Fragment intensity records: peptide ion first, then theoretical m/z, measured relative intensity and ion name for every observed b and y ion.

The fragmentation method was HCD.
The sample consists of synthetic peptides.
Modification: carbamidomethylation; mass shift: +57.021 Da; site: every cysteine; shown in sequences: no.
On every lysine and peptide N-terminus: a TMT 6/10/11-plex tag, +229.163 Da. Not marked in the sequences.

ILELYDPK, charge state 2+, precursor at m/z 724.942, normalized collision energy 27
343.254;9 (b1+), 376.276;1 (y1+), 456.338;4 (b2+), 473.328;100 (y2+), 585.381;7 (b3+), 588.355;3 (y3+), 698.465;6 (b4+), 751.419;4 (y4+), 861.528;3 (b5+), 864.503;2 (y5+),
976.555;43 (b6+), 993.545;2 (y6+), 1106.630;2 (y7+)

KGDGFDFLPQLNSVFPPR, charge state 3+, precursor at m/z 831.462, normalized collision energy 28
369.224;13 (y3+), 380.242;25 (b3++), 482.287;3 (b5++), 516.293;5 (y4+), 539.800;40 (b6++), 577.819;30 (y10++), 613.335;35 (b7++), 615.361;2 (y5+), 634.362;3 (y11++), 669.877;100 (b8++),
702.393;3 (y6+), 718.403;3 (b9++), 782.432;10 (b10++), 816.436;10 (y7+), 838.974;5 (b11++), 895.996;2 (b12++), 929.520;5 (y8+), 939.512;2 (b13++), 989.046;3 (b14++), 1057.579;3 (y9+),
1062.580;6 (b15++), 1078.593;2 (b6+), 1154.632;38 (y10+), 1225.662;2 (b7+), 1338.746;10 (b8+), 1414.784;3 (y12+)

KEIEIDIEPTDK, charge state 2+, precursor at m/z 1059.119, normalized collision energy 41
376.276;100 (y1+), 491.303;11 (y2+), 587.428;23 (b1+), 592.350;3 (y3+), 593.858;12 (b6++), 689.403;39 (y4+), 716.471;29 (b2+), 818.446;6 (y5+), 829.555;9 (b3+), 958.597;20 (b4+),
1071.681;5 (b5+), 1159.641;3 (y8+), 1186.708;26 (b6+), 1299.792;4 (b7+), 1428.835;4 (b8+)

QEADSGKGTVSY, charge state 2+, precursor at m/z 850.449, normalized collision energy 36
182.081;2 (y1+), 269.113;3 (y2+), 358.229;46 (b1+), 487.271;53 (b2+), 558.308;20 (b3+), 587.827;22 (b7++), 616.338;23 (b8++), 666.862;66 (b9++), 673.335;100 (b4+), 716.396;34 (b10++),
759.912;26 (b11++), 760.367;19 (b5+), 817.389;14 (b6+), 883.509;9 (y6+), 940.530;15 (y7+), 1027.562;48 (y8+), 1142.589;12 (y9+), 1213.626;17 (y10+), 1231.668;2 (b8+), 1342.669;17 (y11+)

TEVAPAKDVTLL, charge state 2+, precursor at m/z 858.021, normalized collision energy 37
245.186;1 (y2+), 331.218;12 (b1+), 460.260;40 (b2+), 559.329;37 (b3+), 560.329;5 (y5+), 578.361;10 (b7++), 578.861;4 (y9++), 630.366;39 (b4+), 635.874;100 (b8++), 685.408;26 (b9++),
727.419;7 (b5+), 735.932;43 (b10++), 792.474;22 (b11++), 798.456;5 (b6+), 917.587;3 (y6+), 988.624;2 (y7+), 1085.677;27 (y8+), 1156.714;12 (y9+), 1255.782;5 (y10+), 1270.741;2 (b8+),
1384.825;3 (y11+)

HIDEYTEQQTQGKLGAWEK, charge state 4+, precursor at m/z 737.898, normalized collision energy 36
298.174;21 (b3++), 362.695;36 (b4++), 367.229;29 (b1+), 376.276;100 (y1+), 444.227;29 (b5++), 480.313;21 (b2+), 494.750;21 (b6++), 505.318;50 (y2+), 559.272;7 (b7++), 595.340;50 (b3+),
623.301;7 (b8++), 645.403;14 (y7++), 673.913;79 (y8++), 691.398;43 (y3+), 724.383;93 (b4+), 762.435;21 (y4+), 788.467;100 (y10++), 819.456;57 (y5+), 852.496;57 (y11++), 887.446;57 (b5+),
916.525;29 (y12++), 932.540;21 (y6+), 981.046;7 (y13++), 988.494;36 (b6+), 1117.536;43 (b7+), 1245.595;21 (b8+)

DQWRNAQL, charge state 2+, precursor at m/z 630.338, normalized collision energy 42
132.102;10 (y1+), 260.160;6 (y2+), 345.197;95 (b1+), 408.222;42 (b4++), 465.243;25 (b5++), 473.256;100 (b2+), 500.762;14 (b6++), 564.791;18 (b7++), 601.342;11 (y5+), 659.335;45 (b3+),
787.421;11 (y6+), 815.436;6 (b4+), 915.480;60 (y7+), 929.479;3 (b5+), 1000.516;2 (b6+)

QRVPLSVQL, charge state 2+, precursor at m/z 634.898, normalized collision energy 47
132.102;62 (y1+), 260.160;18 (y2+), 355.729;67 (b4++), 358.229;64 (b1+), 412.271;58 (b5++), 455.787;100 (b6++), 456.287;42 (y8++), 505.321;13 (b7++), 514.330;91 (b2+), 613.398;18 (b3+),
656.398;7 (y6+), 710.451;7 (b4+), 823.535;13 (b5+), 910.567;33 (b6+), 911.567;13 (y8+), 1009.636;4 (b7+)

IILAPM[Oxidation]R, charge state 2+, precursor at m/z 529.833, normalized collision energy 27
175.119;85 (y1+), 343.254;100 (b1+), 419.207;9 (y3+), 456.338;33 (b2+), 490.244;11 (y4+), 569.422;22 (b3+), 603.328;13 (y5+), 640.460;59 (b4+), 716.412;28 (y6+), 884.548;12 (b6+)